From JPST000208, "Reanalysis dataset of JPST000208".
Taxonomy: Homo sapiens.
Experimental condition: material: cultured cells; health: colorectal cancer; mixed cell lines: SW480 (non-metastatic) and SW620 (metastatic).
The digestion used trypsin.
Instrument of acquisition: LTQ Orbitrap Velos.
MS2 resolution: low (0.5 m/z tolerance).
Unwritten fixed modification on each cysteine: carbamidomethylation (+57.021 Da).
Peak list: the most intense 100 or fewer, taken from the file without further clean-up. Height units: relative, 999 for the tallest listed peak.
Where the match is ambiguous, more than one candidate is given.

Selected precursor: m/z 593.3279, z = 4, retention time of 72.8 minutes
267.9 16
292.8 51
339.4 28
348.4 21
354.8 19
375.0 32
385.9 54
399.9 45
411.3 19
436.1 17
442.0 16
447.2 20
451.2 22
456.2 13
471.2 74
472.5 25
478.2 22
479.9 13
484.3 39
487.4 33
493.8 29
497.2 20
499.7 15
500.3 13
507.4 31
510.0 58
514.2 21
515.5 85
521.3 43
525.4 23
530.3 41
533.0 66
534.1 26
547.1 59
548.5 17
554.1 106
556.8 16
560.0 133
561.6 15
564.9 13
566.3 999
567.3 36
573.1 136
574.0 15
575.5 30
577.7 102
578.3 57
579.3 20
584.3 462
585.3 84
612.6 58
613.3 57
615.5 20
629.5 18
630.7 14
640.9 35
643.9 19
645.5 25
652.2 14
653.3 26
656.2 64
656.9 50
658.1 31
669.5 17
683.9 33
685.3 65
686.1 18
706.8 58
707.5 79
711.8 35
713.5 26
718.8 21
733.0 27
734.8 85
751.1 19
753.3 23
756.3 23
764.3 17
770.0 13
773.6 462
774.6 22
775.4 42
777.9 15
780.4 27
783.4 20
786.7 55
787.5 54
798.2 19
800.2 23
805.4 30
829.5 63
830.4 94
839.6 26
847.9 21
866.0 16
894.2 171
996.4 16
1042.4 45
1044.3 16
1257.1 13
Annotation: 471.2 is b5, 487.4 is y5, 554.1 is b6-H2O or b15^3, 566.3 is y6-H2O, 577.7 is b11-H2O^2, 584.3 is y6, 585.3 is y6 M+1, 685.3 is b7, 686.1 is b7 M+1, 706.8 is y13^2, 773.6 is b14^2, 780.4 is b8-H2O, 830.4 is b15^2, 894.2 is b16^2
Best match: GLKDGTILCTLMNKLQPGSVPK (98%)
Formula: C103H180N28O31S2
Calculated monoisotopic mass: 2369.2811 Da
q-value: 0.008
Precursor neutral mass: 2369.282 Da
Order not shown by the fragments: G1-G5, T6-I7, L8-C9, T10-K14, G18-K22